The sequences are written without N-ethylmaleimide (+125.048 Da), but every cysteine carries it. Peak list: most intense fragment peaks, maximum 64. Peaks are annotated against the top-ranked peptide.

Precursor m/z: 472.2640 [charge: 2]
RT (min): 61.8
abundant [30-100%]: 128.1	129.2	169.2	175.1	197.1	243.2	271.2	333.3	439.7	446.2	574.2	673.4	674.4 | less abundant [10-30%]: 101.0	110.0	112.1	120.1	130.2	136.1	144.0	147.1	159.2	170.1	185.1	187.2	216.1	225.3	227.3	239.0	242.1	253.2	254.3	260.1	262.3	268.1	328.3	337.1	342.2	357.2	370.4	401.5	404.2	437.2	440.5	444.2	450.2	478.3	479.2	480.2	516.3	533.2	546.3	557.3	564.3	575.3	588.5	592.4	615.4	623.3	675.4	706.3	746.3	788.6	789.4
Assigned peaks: y1 +R = 175.1, y2 +S = 262.3, y3 +A = 333.3, y4 +L = 446.2, y5 +Q = 574.2, y6 +V = 673.4, y7 +D = 788.6, b2 +[+42.0106]-LD = 271.2, b3 +V = 370.4, b2-H2O = 253.2, a1 = 128.1, a2 = 243.2, a3 = 342.2, y5 iso1 = 575.3, y6 iso1 = 674.4, y7 iso1 = 789.4
Best match: [+42.0106]-LDVQLASR
Chance of being right: 85%
Mods: acetylation on the N-terminus
Mass error: +0.0 ppm
Matched intensity: 40%
Backbone bonds with an ion: 7 of 7
Observed mass: 942.513 Da
Residues the ladder does not order: none

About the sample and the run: The study covers Homo sapiens and Mus musculus. Experimental condition: extract: in-gel tryptic digest. Peptides were produced with trypsin as the protease. Data were collected with HCD fragmentation on Orbitrap Fusion Lumos. Fragments were measured at unit resolution, so match them within 0.5 m/z.